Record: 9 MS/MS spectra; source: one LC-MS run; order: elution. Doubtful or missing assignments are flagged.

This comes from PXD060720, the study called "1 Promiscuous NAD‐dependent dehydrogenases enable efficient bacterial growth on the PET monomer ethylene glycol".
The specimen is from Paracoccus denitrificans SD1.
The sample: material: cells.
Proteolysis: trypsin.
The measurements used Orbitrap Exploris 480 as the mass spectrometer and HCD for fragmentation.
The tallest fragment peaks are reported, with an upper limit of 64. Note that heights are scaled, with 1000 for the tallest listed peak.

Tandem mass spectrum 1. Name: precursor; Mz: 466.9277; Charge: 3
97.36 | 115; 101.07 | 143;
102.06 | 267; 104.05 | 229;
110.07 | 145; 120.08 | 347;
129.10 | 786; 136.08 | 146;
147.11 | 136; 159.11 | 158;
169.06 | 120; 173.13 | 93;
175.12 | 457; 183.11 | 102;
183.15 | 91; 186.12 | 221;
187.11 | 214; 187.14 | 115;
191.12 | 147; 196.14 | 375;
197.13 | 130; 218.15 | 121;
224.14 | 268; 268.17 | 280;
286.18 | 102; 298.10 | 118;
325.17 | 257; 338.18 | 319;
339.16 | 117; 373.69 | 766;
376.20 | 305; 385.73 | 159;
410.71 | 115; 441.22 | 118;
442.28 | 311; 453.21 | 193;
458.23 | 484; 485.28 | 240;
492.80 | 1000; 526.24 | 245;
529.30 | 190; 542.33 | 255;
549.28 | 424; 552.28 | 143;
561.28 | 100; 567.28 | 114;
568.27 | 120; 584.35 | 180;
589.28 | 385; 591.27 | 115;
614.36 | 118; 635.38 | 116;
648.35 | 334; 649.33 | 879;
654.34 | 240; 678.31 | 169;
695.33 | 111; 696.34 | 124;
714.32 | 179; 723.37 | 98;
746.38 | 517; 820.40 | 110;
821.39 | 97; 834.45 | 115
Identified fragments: y1 +R (175.12) | y6 (614.36) | y7²⁺ +R (385.73) | y8²⁺ +I (442.28) | y9²⁺ +T (492.80) | y10²⁺ +V (542.33) | b2-H2O (169.06) | b3-H2O (298.10) | a1 (102.06)
Call: EGEVTIRPIAGTR (confidence 99%)
Explained intensity: 18% | Backbone bonds with an ion: 6 of 12 | Residues the ladder does not order: E1-E3, P8-T12

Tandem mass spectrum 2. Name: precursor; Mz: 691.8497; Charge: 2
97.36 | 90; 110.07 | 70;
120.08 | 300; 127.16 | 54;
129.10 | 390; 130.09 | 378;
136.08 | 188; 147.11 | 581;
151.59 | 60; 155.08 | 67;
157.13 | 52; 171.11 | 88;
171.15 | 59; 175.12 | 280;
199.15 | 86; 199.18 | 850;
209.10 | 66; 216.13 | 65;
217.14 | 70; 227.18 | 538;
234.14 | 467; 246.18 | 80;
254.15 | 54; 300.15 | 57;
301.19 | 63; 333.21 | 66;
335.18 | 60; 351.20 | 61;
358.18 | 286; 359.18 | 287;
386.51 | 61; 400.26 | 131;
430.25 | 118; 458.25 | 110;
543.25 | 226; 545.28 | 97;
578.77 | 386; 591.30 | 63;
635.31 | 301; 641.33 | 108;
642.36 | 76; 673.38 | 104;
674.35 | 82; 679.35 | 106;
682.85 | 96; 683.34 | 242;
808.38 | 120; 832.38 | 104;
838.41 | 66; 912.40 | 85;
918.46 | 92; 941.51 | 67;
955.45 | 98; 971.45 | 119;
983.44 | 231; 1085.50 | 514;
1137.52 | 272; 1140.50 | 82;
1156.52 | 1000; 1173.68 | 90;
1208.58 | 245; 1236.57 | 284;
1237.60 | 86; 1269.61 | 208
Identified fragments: y1 +K (147.11) | y2 +V (246.18) | y4 +PG (400.26) | y7 +GE[Cation:Na]A (679.35) | y8 +E (808.38) | y9 +Y (971.45) | y10 +N (1085.50) | y10²⁺ (543.25) | y11 +A (1156.52) | y11²⁺ (578.77) | y12 +L (1269.61) | y12²⁺ (635.31) | b2 +IL (227.18) | b8 (912.40) | b9 +A (983.44) | b11 +PG (1137.52) | b12 +V (1236.57) | y1-H2O (129.10) | y1-NH3 (130.09) | a2 (199.18) | a9 (955.45) | p-H2O²⁺ (682.85) | p-NH3²⁺ (683.34) | int(PG) (155.08) | int(PGV) (254.15) | Y immonium (136.08)
Call: ILANYEGEAPGVK, carrying a sodium ion in place of a proton (+21.982 Da) at an undetermined site (confidence 90%)

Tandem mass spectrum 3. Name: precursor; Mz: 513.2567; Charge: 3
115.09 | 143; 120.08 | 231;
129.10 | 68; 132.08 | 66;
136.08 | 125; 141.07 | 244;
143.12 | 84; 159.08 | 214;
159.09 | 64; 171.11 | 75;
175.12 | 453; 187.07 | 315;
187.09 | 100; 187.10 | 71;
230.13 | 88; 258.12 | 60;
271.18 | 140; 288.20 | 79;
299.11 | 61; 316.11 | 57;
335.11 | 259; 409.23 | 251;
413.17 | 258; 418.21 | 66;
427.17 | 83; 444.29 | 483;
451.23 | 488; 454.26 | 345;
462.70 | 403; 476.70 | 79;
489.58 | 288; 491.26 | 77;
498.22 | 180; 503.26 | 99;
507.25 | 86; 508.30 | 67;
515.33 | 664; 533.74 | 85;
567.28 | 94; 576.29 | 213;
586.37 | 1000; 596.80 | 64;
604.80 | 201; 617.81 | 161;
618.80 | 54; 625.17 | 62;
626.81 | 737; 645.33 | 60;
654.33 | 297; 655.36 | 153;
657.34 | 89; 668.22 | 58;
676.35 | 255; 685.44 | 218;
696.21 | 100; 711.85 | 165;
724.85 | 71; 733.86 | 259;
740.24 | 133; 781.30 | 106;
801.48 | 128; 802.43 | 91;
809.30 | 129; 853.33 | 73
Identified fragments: y1 +R (175.12) | y2 +I (288.20) | y4 +GV (444.29) | y5 +A (515.33) | y6 +A (586.37) | y7 +V (685.44) | y11²⁺ (576.29) | y12²⁺ +T (626.81) | y12³⁺ (418.21) | y13²⁺ +V (676.35) | y13³⁺ (451.23) | y14²⁺ +D (733.86) | y14³⁺ (489.58) | b2 +AD (187.07) | b7 (740.24) | b8 +L (853.33) | y2-NH3 (271.18) | y11-H2O²⁺ (567.28) | y12-H2O²⁺ (617.81) | y14-H2O²⁺ (724.85) | a2 (159.08) | p-H2O³⁺ (507.25) | int(VA-CO) (143.12) | int(VA) (171.11)
Call: ADVTEDALVAAGVIR with a calcium ion in place of two protons (+37.947 Da) (unlocalised) (confidence 90%)

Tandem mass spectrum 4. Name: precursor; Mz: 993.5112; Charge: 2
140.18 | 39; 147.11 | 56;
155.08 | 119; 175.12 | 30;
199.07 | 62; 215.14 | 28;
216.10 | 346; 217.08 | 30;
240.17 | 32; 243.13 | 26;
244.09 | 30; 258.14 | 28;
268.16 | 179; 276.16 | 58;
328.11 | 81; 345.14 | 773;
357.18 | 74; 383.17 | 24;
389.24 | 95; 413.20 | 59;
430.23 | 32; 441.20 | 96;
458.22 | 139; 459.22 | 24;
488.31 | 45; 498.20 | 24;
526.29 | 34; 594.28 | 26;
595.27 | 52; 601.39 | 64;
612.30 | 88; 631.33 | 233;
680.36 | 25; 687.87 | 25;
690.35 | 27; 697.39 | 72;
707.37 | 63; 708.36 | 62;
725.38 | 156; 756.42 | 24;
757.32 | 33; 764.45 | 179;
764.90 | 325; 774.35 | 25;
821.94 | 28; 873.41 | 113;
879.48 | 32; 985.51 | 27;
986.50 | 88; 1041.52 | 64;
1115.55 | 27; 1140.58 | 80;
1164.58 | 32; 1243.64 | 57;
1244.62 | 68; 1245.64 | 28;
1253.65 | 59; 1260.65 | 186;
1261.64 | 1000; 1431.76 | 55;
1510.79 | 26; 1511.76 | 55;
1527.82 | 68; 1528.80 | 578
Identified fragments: y1 +K (147.11) | y2 +E (276.16) | y3 +L (389.24) | y4 +V (488.31) | y5 +L (601.39) | y6 +Y (764.45) | y7 +N[Deamidated] (879.48) | y10 +GNN (1164.58) | y11 +P (1261.64) | y11²⁺ (631.33) | y12²⁺ +L (687.87) | y13 +G (1431.76) | y14 +P (1528.80) | y14²⁺ (764.90) | b2 +TN (216.10) | b3 +E (345.14) | b4 +L (458.22) | b6 +PG (612.30) | b7 +L (725.38) | y2-H2O (258.14) | y11-H2O (1243.64) | y11-NH3 (1244.62) | y14-H2O (1510.79) | y14-NH3 (1511.76) | b2-NH3 (199.07) | b3-NH3 (328.11) | b4-NH3 (441.20) | b6-H2O (594.28) | b6-NH3 (595.27) | b7-H2O (707.37) | b7-NH3 (708.36) | a4 (430.23) | a7 (697.39) | int(PG) (155.08) | int(EL-CO) (215.14) | int(EL) (243.13) | int(NE) (244.09) | int(LPG) (268.16) | int(NEL) (357.18) | int(PGNN) (383.17) | int(PGNNN[Deamidated]) (498.20)
Call: TNELPGLPGNNN[Deamidated]YLVLEK (confidence 90%)
Explained intensity: 83% | Backbone bonds with an ion: 14 of 17 | Residues the ladder does not order: T1-N2, G9-N11

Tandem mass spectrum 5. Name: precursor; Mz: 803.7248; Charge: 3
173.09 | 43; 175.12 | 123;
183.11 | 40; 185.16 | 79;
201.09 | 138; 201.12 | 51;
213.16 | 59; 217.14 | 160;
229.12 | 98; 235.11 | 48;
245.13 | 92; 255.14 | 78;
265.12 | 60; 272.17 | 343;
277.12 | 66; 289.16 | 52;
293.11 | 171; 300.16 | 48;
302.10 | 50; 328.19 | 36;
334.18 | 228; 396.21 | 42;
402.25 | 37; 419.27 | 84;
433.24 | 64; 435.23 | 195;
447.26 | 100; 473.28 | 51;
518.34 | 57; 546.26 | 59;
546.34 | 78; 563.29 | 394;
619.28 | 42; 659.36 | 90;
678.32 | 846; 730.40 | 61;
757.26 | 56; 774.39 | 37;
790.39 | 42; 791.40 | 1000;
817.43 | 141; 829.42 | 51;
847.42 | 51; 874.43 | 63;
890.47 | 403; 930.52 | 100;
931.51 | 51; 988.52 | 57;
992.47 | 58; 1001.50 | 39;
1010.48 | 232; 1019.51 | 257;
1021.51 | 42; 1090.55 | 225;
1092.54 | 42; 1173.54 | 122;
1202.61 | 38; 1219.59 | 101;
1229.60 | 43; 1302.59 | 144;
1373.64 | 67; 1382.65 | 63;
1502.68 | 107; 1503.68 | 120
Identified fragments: y1 +R (175.12) | y3 +GG (289.16) | y4 +L (402.25) | y5 +A (473.28) | y6 +W (659.36) | y7 +A (730.40) | y8 +S (817.43) | y9 +L (930.52) | b2 +ML (245.13) | b7 (791.40) | b7²⁺ (396.21) | b7-NH3 (774.39) | a2 (217.14) | int(DAD) (302.10) | int(LVN[Deamidated]) (328.19)
Call: MLVN[Deamidated]GKFDADDGDVLSAWALGGR as its M+1 isotope (confidence 90%)
Explained intensity: 26% | Backbone bonds with an ion: 10 of 22 | Residues the ladder does not order: M1-L2, V3-F7, D8-V14

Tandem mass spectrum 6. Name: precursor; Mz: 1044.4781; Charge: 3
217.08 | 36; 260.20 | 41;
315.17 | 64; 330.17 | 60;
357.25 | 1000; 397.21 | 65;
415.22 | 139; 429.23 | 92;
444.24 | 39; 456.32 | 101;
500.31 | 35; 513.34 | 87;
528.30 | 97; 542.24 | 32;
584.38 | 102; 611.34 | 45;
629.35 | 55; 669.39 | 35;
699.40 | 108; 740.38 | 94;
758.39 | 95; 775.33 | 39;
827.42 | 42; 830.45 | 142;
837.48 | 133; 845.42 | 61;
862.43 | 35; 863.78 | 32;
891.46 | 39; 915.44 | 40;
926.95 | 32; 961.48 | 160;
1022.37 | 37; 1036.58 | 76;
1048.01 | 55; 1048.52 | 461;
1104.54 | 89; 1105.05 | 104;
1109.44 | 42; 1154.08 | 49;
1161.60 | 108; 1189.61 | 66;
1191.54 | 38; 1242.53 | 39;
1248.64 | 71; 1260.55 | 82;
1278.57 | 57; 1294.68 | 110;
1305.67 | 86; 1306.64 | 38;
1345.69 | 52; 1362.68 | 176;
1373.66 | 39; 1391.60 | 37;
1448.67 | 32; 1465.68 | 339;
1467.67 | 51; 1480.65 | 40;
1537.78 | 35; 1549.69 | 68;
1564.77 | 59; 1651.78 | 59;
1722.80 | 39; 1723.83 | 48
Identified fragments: y2 +LK (260.20) | y3 +P (357.25) | y4 +V (456.32) | y5 +G (513.34) | y6 +A (584.38) | y7 +D (699.40) | y8 +M (830.45) | y9 +M (961.48) | y10 +S (1048.52) | y11 +L (1161.60) | y12 +S (1248.64) | y13 +G (1305.67) | y14 +G (1362.68) | y15 +C (1465.68) | y16 +V (1564.77) | y17 +S (1651.78) | y18 +A (1722.80) | b4 (415.22) | b5 +I (528.30) | b6 +T (629.35) | b7 +E (758.39) | b8 +S (845.42) | b12 (1191.54) | b13 +S (1278.57) | b15 +MA (1480.65) | y15-NH3 (1448.67) | b4-H2O (397.21) | b6-H2O (611.34) | b7-H2O (740.38) | b8-H2O (827.42) | b13-H2O (1260.55) | b14-H2O (1391.60) | b16-H2O (1549.69) | a5 (500.31) | int(SE) (217.08) | int(GGSL) (315.17) | int(SEI) (330.17) | int(VSEI) (429.23)
Call: VVSEITESN[+0.9840]GSSSMASVCGGSLSMMDAGVPLK (confidence 90%)

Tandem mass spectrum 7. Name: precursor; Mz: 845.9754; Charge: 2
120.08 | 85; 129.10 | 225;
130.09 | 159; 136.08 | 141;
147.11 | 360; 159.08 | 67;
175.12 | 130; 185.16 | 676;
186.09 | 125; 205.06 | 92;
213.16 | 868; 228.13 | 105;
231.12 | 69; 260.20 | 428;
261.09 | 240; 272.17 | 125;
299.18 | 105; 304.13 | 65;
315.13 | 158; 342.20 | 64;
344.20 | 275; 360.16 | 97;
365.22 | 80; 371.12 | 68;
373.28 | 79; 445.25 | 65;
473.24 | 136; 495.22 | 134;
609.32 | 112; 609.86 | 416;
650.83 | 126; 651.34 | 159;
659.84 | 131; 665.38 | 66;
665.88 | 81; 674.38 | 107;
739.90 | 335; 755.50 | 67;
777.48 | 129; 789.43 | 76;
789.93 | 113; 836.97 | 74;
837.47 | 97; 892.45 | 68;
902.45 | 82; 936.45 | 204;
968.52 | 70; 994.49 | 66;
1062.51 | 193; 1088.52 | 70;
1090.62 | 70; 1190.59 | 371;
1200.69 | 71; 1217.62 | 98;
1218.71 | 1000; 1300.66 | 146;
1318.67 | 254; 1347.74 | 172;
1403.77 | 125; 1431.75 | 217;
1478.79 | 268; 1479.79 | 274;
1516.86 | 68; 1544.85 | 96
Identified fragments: no ion series assigned
Call: no reliable match

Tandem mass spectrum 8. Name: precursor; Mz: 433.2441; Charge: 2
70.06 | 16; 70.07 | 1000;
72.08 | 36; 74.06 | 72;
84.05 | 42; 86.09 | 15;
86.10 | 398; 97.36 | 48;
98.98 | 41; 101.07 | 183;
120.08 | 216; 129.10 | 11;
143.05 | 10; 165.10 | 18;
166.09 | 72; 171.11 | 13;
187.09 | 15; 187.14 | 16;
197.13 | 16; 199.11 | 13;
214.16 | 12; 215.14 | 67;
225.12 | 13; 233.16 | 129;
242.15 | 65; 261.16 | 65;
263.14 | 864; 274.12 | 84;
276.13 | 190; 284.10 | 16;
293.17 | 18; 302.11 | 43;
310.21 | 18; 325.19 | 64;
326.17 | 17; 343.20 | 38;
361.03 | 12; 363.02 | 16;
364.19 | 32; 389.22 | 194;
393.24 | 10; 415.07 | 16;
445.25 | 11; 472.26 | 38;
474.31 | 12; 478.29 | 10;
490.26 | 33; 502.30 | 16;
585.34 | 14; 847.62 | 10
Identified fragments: y1 +F (166.09) | y2 +P (263.14) | y3 +T (364.19) | b2 +IF (261.16) | b3 +Q (389.22) | b4 +L (502.30) | b5-H2O (585.34) | a2 (233.16) | a4 (474.31) | int(TP-CO) (171.11) | int(LT-CO) (187.14) | int(LT-H2O) (197.13) | int(TP) (199.11) | int(QL-CO) (214.16) | int(LT) (215.14) | int(QL) (242.15) | int(FQ) (276.13) | int(QLT-H2O) (325.19) | int(QLT) (343.20) | int(FQLT) (490.26) | P immonium (70.07) | T immonium (74.06) | Q-NH3 immonium (84.05) | L/I immonium (86.10) | Q immonium (101.07) | F immonium (120.08)
Call: IFQLTPF (confidence 95%)
Explained intensity: 88% | Backbone bonds with an ion: 5 of 6 | Residues the ladder does not order: I1-F2

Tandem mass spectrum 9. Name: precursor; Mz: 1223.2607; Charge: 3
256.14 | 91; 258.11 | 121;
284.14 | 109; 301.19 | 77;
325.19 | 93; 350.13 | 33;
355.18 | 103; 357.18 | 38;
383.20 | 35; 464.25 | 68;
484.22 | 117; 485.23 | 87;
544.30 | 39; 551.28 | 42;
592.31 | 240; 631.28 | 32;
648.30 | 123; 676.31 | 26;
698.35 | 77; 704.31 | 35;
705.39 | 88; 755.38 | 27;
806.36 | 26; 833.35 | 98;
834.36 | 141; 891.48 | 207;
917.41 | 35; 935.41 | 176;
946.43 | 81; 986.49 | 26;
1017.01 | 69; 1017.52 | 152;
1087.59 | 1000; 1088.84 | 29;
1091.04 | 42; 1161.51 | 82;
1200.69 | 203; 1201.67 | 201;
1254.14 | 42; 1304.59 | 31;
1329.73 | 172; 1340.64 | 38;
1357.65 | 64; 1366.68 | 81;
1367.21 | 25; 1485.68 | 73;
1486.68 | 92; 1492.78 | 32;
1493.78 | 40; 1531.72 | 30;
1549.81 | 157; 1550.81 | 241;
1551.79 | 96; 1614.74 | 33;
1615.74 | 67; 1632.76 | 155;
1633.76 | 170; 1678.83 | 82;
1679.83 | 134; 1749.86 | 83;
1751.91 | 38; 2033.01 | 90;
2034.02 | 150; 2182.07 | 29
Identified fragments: y3 +GPK (301.19) | y4 +Y (464.25) | y6 +GA (592.31) | y7 +I (705.39) | y8 +W (891.48) | y10 +PV (1087.59) | y10²⁺ (544.30) | y11 +L (1200.69) | y12 +E (1329.73) | y13 +Y (1492.78) | y14 +G (1549.81) | y15 +E (1678.83) | y16 +A (1749.86) | y18 +PW (2033.01) | y18²⁺ (1017.01) | b3 +GEA (258.11) | b4 +V (357.18) | b5 +Q (485.23) | b6 +Y (648.30) | b8 +GE (834.36) | b9 +T (935.41) | b11 +PE (1161.51) | b14 +PVQ (1485.68) | b15 +F (1632.76) | b6-NH3 (631.28) | b9-H2O (917.41) | b15-H2O (1614.74) | b15-NH3 (1615.74) | int(PW-CO) (256.14) | int(PW) (284.14) | int(PVQ) (325.19) | int(YGE) (350.13) | int(PWA) (355.18) | int(PWAE) (484.22) | int(PEPVQ) (551.28) | int(PEPVQF) (698.35) | int(PWAEGY) (704.31) | int(PVQFPW) (755.38) | b14 isotope (1486.68) | y13 isotope (1493.78) | y14 isotope (1550.81) | b15 isotope (1633.76) | y15 isotope (1679.83) | y18 isotope (2034.02)
Call: GEAVQYGETPEPVQFPWAEGYELPVWIGAYGPK as its M+3 isotope (confidence 99%)
Explained intensity: 82% | Backbone bonds with an ion: 21 of 32 | Residues the ladder does not order: G1-A3, G7-E8, P10-E11, P12-Q14, P16-W17, P24-V25, G28-A29, G31-K33